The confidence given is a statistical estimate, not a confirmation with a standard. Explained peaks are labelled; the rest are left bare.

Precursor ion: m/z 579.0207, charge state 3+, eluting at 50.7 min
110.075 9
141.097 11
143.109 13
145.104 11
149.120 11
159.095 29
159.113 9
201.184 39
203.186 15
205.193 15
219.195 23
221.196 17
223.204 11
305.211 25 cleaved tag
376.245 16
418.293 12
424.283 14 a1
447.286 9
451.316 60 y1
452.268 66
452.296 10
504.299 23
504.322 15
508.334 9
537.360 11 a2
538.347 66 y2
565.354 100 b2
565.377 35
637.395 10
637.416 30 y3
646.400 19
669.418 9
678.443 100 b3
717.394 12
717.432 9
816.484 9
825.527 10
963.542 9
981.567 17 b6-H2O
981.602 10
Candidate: (itraq8)-FLLFSSVVSK(itraq8)
Certainty: near certain
Theoretical neutral mass: 1734.0541 Da; Mass error: -8.0 ppm; Share of listed intensity explained: 46%; Bond coverage: 5 of 9; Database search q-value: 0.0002; Stretches of unproven order: F1-L2, F4-V7

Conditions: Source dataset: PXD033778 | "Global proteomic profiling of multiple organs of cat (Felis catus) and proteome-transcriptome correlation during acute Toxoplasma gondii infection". Organism(s): Felis catus. Recorded for this sample: time: 7 days post-infection. Enzyme used for proteolysis: trypsin. Acquisition instrument: TripleTOF 5600.